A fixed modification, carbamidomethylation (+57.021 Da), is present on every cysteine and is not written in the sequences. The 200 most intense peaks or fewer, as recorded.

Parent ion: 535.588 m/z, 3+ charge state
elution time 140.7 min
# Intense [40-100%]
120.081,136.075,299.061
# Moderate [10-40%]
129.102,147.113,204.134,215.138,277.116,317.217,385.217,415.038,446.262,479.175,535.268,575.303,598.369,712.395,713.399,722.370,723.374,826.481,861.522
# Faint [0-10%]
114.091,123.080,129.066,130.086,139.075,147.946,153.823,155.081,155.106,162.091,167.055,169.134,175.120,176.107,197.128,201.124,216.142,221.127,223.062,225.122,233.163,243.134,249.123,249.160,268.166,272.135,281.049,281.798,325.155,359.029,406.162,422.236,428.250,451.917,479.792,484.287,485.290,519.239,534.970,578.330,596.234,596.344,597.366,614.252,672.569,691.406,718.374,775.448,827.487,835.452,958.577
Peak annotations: 147.113 (y1) | 204.134 (y2) | 317.217 (y3) | 446.262 (y4) | 575.303 (y5) | 722.370 (y6) | 835.452 (y7) | 249.123 (b2) | 479.175 (b4) | 129.102 (y1-H2O) | 130.086 (y1-NH3) | 428.250 (y4-H2O) | 221.127 (a2) | 406.162 (int. FEE) | 120.081 (immonium F) | 136.075 (immonium Y) | 723.374 (y6 iso1)
Match: FTDDYQLFEELGK, 99%
Modifications: none; Formula: C74H105N15O25; Monoisotopic mass: 1603.7406 Da; Order not fixed by the main ion series: F1-T2, Y5-Q6

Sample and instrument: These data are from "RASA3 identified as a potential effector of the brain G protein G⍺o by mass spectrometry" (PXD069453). The sample analysed here came from Mus musculus. The peptides come from proteins digested with trypsin. Spectra from Q Exactive Plus, fragmentation method HCD.